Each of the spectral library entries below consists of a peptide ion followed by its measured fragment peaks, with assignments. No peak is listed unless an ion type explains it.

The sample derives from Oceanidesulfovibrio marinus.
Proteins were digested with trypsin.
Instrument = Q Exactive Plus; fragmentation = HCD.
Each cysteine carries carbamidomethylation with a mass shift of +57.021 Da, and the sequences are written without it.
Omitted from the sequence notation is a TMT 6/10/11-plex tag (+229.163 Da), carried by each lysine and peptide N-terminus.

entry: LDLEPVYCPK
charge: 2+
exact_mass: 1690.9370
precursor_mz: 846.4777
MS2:
136.076,7 immonium Y; 230.170,94 cleaved tag; 315.259,15 a1; 343.254,32 b1; 376.275,99 y1; 458.281,85 b2
473.328,100 y2; 543.370,4 a3; 571.365,29 b3; 633.359,33 y3; 672.417,12 a4; 700.408,99 b4
796.422,23 y4; 837.469,33 precursor-H2O^2; 895.493,6 y5; 896.531,18 b6; 992.544,70 y6; 1059.596,11 b7
1121.584,7 y7; 1219.617,8 b8; 1234.671,15 y8; 1349.697,7 y9
END
Estimated confidence: 99%

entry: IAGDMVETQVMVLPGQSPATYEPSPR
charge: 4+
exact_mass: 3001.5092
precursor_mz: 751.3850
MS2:
101.071,20 immonium Q; 102.055,18 immonium E; 104.053,17 immonium M; 136.076,13 immonium Y; 141.102,11 PA-CO internal; 155.081,11 PG internal
169.097,16 PA internal; 185.092,13 SP internal; 229.118,12 VE internal; 230.113,50 TQ internal; 230.170,16 cleaved tag; 255.145,16 y2-NH3
272.171,9 y2; 283.140,54 PGQ internal; 329.181,9 TQV internal; 330.184,16 VMV internal; 341.145,25 ETQ-H2O internal; 343.254,12 b1
359.154,11 ETQ internal; 370.172,47 PGQS internal; 456.256,100 y4; 500.248,13 y9-H2O^2; 509.253,26 y9^2; 585.298,22 y5
586.341,43 b4; 684.830,18 y13-H2O^2; 693.836,51 y13^2; 717.380,92 b5; 748.362,27 y6; 816.448,71 b6
849.410,32 y7; 920.446,17 y8; 945.491,56 b7; 1017.500,69 y9; 1046.538,9 b8; 1104.531,24 y10
1174.597,15 b9; 1386.664,27 y13
END
Estimated confidence: 99%

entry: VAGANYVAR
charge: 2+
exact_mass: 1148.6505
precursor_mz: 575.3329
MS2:
112.087,9 immonium R-NH3; 136.076,43 immonium Y; 157.108,6 y1-H2O; 158.092,20 y1-NH3; 175.119,100 y1; 229.129,21 y2-NH3
230.170,74 cleaved tag; 246.155,21 y2; 301.243,32 a1; 329.238,45 b1; 400.275,13 b2; 457.297,12 b3
528.333,7 b4; 566.819,8 precursor-NH3^2; 605.304,4 y5-NH3; 642.377,37 b5; 750.388,16 y7; 777.443,7 a6
805.439,32 b6; 821.425,49 y8; 904.510,16 b7; 975.548,12 b8
END
Estimated confidence: 99%